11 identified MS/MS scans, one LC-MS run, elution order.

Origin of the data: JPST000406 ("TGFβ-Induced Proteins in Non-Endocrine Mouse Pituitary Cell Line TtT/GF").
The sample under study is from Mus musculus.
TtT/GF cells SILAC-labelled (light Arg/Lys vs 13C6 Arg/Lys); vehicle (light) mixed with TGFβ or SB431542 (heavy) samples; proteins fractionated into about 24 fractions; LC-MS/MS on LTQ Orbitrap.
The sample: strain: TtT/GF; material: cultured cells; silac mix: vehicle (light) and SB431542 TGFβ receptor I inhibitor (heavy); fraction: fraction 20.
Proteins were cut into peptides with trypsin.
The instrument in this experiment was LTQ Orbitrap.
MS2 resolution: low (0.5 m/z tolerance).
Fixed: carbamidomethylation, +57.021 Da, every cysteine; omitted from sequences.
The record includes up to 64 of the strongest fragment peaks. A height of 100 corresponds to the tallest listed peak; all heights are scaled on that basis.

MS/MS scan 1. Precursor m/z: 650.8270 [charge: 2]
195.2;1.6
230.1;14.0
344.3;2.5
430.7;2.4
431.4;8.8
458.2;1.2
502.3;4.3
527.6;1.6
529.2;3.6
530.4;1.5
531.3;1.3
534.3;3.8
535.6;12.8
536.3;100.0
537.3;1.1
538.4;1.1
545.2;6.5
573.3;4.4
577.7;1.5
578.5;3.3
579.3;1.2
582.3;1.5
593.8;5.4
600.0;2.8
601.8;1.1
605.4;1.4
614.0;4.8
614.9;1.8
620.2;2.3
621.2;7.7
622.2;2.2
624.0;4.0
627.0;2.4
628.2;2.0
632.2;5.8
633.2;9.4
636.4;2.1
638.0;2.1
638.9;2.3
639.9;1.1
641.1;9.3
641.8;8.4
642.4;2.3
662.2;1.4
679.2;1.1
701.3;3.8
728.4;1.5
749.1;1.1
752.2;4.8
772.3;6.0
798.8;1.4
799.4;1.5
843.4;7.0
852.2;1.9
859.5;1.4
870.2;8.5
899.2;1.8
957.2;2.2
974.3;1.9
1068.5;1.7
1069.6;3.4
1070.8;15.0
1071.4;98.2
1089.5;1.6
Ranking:
- TQPMAAQAASYR[Label:13C(6)] | 99%
Bond coverage: 7 of 11; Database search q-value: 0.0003; Precursor neutral mass: 1299.639 Da; Order not shown by the fragments: T1-Q2, P3-M4, S10-R12
Annotation: 536.3: y10(2+); 1071.4: y10; 230.1: b2; 431.4: y3; 870.2: b9; 641.8: prec-18(2+); 843.4: y8; 772.3: y7; 573.3: y5; 502.3: y4; 701.3: y6; 529.2: b5; 530.4: b5 isotope

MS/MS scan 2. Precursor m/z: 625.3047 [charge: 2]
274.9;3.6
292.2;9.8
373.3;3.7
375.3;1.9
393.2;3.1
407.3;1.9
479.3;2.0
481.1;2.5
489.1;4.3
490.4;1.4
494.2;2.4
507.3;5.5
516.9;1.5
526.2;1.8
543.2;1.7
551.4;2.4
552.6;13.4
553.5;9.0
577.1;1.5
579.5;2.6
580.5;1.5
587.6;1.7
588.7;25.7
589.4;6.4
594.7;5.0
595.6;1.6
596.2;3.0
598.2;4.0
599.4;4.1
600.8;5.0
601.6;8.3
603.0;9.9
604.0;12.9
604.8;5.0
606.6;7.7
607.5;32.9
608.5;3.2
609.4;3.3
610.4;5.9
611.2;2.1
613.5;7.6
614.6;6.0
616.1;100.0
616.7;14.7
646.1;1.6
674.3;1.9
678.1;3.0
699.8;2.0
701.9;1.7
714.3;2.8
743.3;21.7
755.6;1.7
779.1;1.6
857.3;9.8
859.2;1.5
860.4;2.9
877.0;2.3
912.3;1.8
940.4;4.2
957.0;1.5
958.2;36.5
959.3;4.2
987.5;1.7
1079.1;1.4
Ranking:
- YQTNPCIGYK[Label:13C(6)] | 99%
Bond coverage: 5 of 9; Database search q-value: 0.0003; Precursor neutral mass: 1248.595 Da; Order not shown by the fragments: Y1-Q2, C6-I7, G8-K10
Annotation: 616.1: prec-18(2+); 958.2: y8; 743.3: y6; 604.0: b5; 857.3: y7; 292.2: b2; 507.3: b4; 604.8: b5 isotope; 489.1: b4-18; 959.3: y8 isotope; 940.4: y8-18; 373.3: y3; 274.9: b2-17; 393.2: b3; 860.4: b7-17

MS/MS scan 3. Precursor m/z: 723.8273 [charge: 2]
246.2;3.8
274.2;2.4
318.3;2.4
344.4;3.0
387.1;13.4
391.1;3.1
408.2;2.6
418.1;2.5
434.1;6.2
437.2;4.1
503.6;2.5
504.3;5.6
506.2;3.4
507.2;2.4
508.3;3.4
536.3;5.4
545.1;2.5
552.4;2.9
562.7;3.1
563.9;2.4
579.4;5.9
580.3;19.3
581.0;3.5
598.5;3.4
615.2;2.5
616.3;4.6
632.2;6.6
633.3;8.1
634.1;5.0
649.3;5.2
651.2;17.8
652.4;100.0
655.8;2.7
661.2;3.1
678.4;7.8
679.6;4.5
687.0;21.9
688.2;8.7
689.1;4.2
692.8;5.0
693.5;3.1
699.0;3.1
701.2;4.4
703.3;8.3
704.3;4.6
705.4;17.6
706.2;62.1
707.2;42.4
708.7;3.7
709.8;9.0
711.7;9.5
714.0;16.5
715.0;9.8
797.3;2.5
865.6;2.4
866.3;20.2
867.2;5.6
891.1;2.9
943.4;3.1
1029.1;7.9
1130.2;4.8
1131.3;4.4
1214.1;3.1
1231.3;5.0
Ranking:
- SQTTYYAQCYR[Label:13C(6)] | 90%
Bond coverage: 6 of 10; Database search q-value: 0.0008; Precursor neutral mass: 1445.640 Da; Order not shown by the fragments: S1-Q2, C9-R11
Annotation: 866.3: y6; 703.3: y5; 632.2: y4; 867.2: y6 isotope; 504.3: y3; 616.3: y9(2+); 704.3: y5 isotope; 943.4: b8; 418.1: b4; 615.2: y4-17; 797.3: b7-18

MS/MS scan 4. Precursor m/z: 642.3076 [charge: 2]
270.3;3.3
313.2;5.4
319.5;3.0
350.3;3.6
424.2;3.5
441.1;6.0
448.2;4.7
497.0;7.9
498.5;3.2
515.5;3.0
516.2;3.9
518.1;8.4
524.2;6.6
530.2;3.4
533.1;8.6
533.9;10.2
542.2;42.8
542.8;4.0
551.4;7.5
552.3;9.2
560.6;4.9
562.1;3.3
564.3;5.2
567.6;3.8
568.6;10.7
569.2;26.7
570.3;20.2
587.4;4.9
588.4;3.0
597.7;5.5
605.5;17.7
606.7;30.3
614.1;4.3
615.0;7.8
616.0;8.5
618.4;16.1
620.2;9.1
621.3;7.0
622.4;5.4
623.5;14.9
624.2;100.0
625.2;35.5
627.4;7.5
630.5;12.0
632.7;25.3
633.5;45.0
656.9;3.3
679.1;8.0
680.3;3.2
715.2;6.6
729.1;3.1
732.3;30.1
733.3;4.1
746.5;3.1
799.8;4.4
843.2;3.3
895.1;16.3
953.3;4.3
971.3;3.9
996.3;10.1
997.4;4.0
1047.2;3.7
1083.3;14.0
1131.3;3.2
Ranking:
- SLSTYYQQCK[Label:13C(6)] | 99%
Bond coverage: 8 of 9; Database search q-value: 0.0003; Precursor neutral mass: 1282.601 Da; Order not shown by the fragments: S1-L2
Annotation: 633.5: prec-18(2+); 542.2: y8(2+); 732.3: y5; 569.2: y4; 895.1: y6; 1083.3: y8; 996.3: y7; 552.3: b5; 524.2: a5; 441.1: y3; 313.2: y2; 448.2: y6(2+); 953.3: b8-18; 733.3: y5 isotope; 997.4: y7 isotope; 971.3: b8; 424.2: y3-17; 1131.3: b9

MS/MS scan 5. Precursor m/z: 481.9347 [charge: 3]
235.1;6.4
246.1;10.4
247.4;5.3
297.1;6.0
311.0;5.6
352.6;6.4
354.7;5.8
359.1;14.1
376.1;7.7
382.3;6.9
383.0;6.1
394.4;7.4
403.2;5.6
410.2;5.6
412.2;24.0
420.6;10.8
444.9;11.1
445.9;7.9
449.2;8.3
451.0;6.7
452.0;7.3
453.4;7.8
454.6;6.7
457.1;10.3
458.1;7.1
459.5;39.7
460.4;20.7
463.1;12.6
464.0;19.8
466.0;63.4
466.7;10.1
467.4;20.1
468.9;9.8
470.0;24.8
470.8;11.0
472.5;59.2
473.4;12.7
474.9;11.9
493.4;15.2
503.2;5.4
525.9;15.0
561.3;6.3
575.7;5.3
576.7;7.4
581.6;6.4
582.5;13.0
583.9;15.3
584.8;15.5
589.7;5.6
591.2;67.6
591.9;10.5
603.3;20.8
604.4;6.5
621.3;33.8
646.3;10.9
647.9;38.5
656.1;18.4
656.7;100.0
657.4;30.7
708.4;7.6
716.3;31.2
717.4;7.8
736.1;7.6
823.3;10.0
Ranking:
- MMR[Label:13C(6)]PVSDQVQIK[Label:13C(6)] | 99%
Bond coverage: 7 of 11; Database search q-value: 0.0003; Precursor neutral mass: 1442.782 Da; Order not shown by the fragments: R3-S6, D7-Q8
Annotation: 656.7: y11(2+); 591.2: y10(2+); 621.3: y5 or b5; 412.2: y7(2+) or b7(2+); 603.3: b5-18 or y5-18; 467.4: b8-18(2+); 493.4: y4; 525.9: b9(2+); 646.3: b11(2+); 823.3: b7 or y7; 708.4: b6; 394.4: y3; 235.1: a2; 354.7: b6(2+); 589.7: b10(2+)

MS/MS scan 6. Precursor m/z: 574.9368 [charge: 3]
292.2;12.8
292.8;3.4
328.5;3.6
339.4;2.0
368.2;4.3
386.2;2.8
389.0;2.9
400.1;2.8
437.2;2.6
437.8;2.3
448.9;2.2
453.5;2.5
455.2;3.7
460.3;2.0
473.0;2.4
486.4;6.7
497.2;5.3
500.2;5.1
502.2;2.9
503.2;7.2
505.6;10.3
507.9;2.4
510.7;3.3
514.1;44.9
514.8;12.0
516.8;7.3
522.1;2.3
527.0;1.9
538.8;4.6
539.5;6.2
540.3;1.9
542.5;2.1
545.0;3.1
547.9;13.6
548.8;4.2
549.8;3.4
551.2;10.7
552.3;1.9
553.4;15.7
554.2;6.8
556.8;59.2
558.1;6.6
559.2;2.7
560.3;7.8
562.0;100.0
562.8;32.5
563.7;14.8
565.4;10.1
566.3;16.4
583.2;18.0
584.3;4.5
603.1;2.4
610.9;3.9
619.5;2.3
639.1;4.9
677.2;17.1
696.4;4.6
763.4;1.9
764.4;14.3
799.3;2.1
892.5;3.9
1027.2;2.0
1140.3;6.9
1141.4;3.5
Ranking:
- CGNHAVCNNLPGTFR[Label:13C(6)] | 99%
Bond coverage: 5 of 14; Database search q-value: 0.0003; Precursor neutral mass: 1721.789 Da; Order not shown by the fragments: C1-V6, G12-R15
Annotation: 562.0: b10-18(2+) or b10-17(2+); 514.1: b9(2+); 583.2: y5; 566.3: y5-17; 292.2: y5(2+); 505.6: b9-17(2+) or b9-18(2+); 565.4: y5-18; 1140.3: b10; 486.4: y4; 639.1: b6; 584.3: y5 isotope; 1141.4: b10 isotope; 400.1: b7(2+); 522.1: b5-18; 799.3: b7; 1027.2: b9

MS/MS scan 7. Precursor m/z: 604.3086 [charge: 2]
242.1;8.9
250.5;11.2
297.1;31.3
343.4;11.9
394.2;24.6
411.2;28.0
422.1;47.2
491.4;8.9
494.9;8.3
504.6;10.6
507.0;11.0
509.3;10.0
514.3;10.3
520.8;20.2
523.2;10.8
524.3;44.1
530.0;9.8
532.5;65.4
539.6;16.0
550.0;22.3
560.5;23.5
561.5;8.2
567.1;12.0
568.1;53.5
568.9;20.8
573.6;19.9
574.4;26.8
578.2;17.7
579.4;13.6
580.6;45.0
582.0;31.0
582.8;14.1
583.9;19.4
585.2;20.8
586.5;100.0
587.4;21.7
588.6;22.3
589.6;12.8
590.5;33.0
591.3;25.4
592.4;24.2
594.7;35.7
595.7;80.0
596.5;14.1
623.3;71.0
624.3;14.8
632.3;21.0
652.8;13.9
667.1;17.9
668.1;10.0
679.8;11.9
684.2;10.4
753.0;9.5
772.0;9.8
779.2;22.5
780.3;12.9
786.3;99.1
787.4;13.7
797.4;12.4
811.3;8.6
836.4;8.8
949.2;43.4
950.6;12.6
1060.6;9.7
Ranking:
- SGNYYVLNGSK[Label:13C(6)] | 99%
Bond coverage: 7 of 10; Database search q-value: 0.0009; Precursor neutral mass: 1206.603 Da; Order not shown by the fragments: S1-G2, G9-K11
Annotation: 786.3: y7; 623.3: y6; 532.5: y9(2+); 422.1: b4; 524.3: y5; 949.2: y8; 297.1: y3; 411.2: y4; 585.2: b5; 667.1: b6-17; 624.3: y6 isotope; 787.4: y7 isotope; 797.4: b7; 567.1: b5-18; 684.2: b6; 668.1: b6-17 isotope; 242.1: b3-17

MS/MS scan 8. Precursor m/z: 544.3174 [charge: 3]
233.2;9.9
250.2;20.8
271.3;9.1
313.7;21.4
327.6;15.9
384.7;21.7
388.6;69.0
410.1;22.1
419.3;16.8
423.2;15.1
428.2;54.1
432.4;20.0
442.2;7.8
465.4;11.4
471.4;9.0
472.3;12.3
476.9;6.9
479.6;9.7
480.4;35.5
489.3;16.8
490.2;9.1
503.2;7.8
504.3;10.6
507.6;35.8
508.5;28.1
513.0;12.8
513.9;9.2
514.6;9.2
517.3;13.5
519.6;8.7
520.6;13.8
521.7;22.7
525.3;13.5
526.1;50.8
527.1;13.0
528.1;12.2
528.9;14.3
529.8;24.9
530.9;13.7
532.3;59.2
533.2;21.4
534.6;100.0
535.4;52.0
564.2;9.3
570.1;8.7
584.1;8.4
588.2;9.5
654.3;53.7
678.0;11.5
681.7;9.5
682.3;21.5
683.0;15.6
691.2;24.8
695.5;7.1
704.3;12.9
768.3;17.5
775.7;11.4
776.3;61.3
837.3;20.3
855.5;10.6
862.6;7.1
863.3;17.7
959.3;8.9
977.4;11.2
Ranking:
- SR[Label:13C(6)]PPPINSPDVLQAK[Label:13C(6)] | 99%
Bond coverage: 9 of 14; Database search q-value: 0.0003; Precursor neutral mass: 1629.930 Da; Order not shown by the fragments: S1-R2, L12-Q13, A14-K15
Annotation: 534.6: b10(2+); 388.6: y7(2+); 776.3: y7; 428.2: b8(2+); 654.3: b6; 691.2: y13(2+); 384.7: b7(2+); 432.4: y8(2+); 863.3: y8; 768.3: b7; 489.3: y9(2+); 327.6: b6(2+); 525.3: b10-18(2+); 704.3: b13(2+); 977.4: y9; 233.2: y4(2+); 564.2: y5; 271.3: b5(2+); 695.5: b13-18(2+); 476.9: b9(2+)

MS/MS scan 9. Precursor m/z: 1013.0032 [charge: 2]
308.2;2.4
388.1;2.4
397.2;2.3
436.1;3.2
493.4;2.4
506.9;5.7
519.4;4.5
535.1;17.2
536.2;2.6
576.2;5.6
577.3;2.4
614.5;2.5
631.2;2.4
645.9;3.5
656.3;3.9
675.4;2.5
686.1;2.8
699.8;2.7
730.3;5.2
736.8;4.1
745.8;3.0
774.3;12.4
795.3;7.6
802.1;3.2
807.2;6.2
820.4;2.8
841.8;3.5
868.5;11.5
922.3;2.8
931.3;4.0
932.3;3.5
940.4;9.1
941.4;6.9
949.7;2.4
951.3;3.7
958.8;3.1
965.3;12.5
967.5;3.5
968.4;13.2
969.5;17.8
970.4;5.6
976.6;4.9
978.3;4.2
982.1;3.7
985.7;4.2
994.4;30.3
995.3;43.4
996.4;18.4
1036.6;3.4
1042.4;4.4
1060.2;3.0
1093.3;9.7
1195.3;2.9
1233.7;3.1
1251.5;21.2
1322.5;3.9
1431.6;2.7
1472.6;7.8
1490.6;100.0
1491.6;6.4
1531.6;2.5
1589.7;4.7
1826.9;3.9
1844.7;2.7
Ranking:
- FCQVPAAGTGAGTGSSGPGLAR[Label:13C(6)] | 99%
Bond coverage: 10 of 21; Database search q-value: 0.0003; Precursor neutral mass: 2023.992 Da; Order not shown by the fragments: F1-Q3, P5-A6, G8-T9, G12-T13, G14-S16, G17-A21
Annotation: 1490.6: y18; 1251.5: y15; 535.1: b4; 965.3: y11; 774.3: b7; 1093.3: y13; 1472.6: y18-18; 795.3: y19(2+); 1491.6: y18 isotope; 807.2: y9; 576.2: y6; 1589.7: y19; 1042.4: b11-18; 1322.5: y16; 1036.6: y12; 436.1: b3; 745.8: y18(2+); 1060.2: b11; 686.1: b6-17; 1844.7: b21; 1431.6: b16-18; 536.2: b4 isotope; 577.3: y6 isotope

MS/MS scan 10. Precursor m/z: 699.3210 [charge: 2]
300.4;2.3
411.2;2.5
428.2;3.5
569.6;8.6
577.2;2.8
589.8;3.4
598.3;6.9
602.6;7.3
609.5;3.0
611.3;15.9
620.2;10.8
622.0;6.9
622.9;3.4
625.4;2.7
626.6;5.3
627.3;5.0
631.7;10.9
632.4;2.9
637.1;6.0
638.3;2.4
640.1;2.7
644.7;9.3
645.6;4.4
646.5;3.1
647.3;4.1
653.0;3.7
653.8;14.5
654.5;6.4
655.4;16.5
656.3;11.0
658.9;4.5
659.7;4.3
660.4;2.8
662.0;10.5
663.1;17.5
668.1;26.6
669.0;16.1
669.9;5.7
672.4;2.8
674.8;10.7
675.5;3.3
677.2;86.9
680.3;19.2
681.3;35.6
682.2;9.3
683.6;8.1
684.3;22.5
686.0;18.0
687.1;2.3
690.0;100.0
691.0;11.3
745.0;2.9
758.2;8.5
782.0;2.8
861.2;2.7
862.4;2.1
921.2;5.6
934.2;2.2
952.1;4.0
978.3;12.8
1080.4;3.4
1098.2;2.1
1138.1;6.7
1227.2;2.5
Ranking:
- TGTCGYCGLQFK[Label:13C(6)] | 99%
Bond coverage: 7 of 11; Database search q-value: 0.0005; Precursor neutral mass: 1396.627 Da; Order not shown by the fragments: T1-G2, G5-Y6, G8-L9, F11-K12
Annotation: 690.0: prec-18(2+); 611.3: y10-18(2+); 978.3: y8; 620.2: y10(2+); 569.6: y9(2+); 758.2: y6; 598.3: y5; 428.2: y3; 1080.4: b10-18; 411.2: y3-17; 300.4: y2

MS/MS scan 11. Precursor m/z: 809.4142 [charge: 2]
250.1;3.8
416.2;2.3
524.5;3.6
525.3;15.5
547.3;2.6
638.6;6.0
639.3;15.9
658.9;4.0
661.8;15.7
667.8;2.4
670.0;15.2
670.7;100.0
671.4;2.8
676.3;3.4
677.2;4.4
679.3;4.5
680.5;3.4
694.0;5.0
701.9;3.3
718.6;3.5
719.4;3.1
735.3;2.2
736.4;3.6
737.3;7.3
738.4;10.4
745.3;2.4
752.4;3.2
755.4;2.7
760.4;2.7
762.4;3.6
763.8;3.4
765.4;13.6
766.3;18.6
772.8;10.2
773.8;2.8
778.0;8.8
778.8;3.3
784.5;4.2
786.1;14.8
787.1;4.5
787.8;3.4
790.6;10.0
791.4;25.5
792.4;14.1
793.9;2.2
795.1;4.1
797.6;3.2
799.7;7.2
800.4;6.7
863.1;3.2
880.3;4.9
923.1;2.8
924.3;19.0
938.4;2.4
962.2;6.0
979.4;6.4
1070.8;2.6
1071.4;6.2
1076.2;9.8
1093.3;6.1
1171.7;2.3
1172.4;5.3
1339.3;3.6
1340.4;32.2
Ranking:
- NYPATFWVNPQFK[Label:13C(6)] | 99%
Bond coverage: 7 of 12; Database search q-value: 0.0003; Precursor neutral mass: 1616.814 Da; Order not shown by the fragments: P3-T5, P10-K13
Annotation: 670.7: y11(2+); 1340.4: y11; 924.3: y7; 639.3: y5; 661.8: y11-18(2+); 525.3: y4; 738.4: y6; 1076.2: b9-17; 800.4: prec-18(2+); 979.4: b8; 1071.4: y8; 1093.3: b9; 962.2: b8-17; 694.0: b6; 880.3: b7; 677.2: b6-17; 250.1: a2; 676.3: b6-18; 752.4: y12(2+); 547.3: b5